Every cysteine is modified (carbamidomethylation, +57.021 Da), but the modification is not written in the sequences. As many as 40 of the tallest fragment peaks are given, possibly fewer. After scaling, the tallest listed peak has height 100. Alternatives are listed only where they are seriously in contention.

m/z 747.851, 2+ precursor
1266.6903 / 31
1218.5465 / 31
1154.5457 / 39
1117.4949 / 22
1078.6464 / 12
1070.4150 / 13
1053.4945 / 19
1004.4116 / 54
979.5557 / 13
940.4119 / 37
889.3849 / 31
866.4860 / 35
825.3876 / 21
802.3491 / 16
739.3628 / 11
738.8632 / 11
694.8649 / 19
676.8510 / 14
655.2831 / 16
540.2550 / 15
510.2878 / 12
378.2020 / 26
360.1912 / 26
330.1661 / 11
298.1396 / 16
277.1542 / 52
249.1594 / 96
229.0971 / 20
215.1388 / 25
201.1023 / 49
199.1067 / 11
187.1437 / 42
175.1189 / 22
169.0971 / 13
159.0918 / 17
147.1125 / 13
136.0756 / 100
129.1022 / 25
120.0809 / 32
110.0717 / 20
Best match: YLTLDSFDAM[+15.9949]FR 0.99
Theoretical neutral mass: 1493.6861 Da | Intensity explained: 67% | Bond coverage: 8 of 11 | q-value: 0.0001 | From protein: Cytoplasmic FMR1-interacting protein 1 (Cyfip1, Q7TMB8) | Location: 815-826 | Taxon: Mus musculus | Stretches of unproven order: Y1-L2, A9-F11
Ions assigned:
* 175.1189 = y(1)
* 540.2550 = y(4)
* 655.2831 = y(5)
* 802.3491 = y(6)
* 889.3849 = y(7)
* 1004.4116 = y(8)
* 1117.4949 = y(9)
* 1218.5465 = y(10)
* 277.1542 = b(2)
* 378.2020 = b(3)
* 825.3876 = y(7)-CH4SO
* 940.4119 = y(8)-CH4SO
* 1053.4945 = y(9)-CH4SO
* 1154.5457 = y(10)-CH4SO
* 360.1912 = b(3)-H2O
* 249.1594 = a(2)
* 187.1437 = int(LT-CO)
* 215.1388 = int(LT)
* 330.1661 = int(TLD)
* 120.0809 = imm. F
* 136.0756 = imm. Y

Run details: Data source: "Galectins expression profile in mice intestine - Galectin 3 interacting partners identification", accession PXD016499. Sample: Mus musculus. Conditions of this sample: strain: C57BL/6; material: jejunum enterocytes. Protease for the digest: trypsin. Fragmentation: HCD.